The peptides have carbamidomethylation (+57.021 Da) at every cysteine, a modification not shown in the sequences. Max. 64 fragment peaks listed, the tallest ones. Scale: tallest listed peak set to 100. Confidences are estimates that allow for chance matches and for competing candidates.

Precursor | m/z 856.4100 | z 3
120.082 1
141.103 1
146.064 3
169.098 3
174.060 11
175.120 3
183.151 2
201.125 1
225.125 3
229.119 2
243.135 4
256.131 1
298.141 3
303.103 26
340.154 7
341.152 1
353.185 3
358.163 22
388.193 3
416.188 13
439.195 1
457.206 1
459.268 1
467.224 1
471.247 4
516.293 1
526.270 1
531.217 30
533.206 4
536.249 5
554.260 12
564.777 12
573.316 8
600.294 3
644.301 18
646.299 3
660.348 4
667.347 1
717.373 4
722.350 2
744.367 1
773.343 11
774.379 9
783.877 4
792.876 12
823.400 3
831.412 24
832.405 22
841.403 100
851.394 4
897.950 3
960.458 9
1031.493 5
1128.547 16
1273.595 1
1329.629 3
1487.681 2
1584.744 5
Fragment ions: y1 = 175.120 | y5 = 459.268 | y6 = 516.293 | y7 = 573.316 | y8 = 660.348 | y9 = 717.373 | y11 = 831.412 | y12 = 960.458 | y13 = 1031.493 | y14 = 1128.547 | y14 2+ = 564.777 | y17 = 1329.629 | y19 = 1487.681 | y20 = 1584.744 | y20 2+ = 792.876 | y21 2+ = 841.403 | y22 2+ = 897.950 | b1 = 174.060 | b2 = 303.103 | b3 = 416.188 | b4 = 531.217 | b5 = 644.301 | b6 = 773.343 | y20-H2O 2+ = 783.877 | y21-H2O 2+ = 832.405 | a1 = 146.064 | a3 = 388.193 | internal PA-CO = 141.103 | internal PA = 169.098 | internal LD-CO = 201.125 | internal EL-H2O = 225.125 | internal LD = 229.119 | internal EL = 243.135 | internal PGT = 256.131 | internal PAE = 298.141 | internal ELD-H2O = 340.154 | internal PPGT = 353.185 | internal ELD = 358.163 | internal PGTGGS = 457.206 | internal PPGTGG = 467.224 | internal ELDL = 471.247
Ranking:
  [Acetyl]-MELDLELPPGTGGSPAEGGGSGGGGGLR (confidence 99%)
PTMs: acetylation on the N-terminus
Molecular formula: C106H171N31O41S
Monoisotopic mass: 2566.1969 Da
Share of listed intensity explained: 88%
Bonds covered: 20 of 27
Source protein: PPP2R1A-PPP2R2A-interacting phosphatase regulator 1 (PABIR1, Q96E09)
Protein's organism: Homo sapiens
Observed mass: 2566.208 Da

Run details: The sample was prepared from Homo sapiens. Digestion: trypsin. Fragmentation mode: HCD.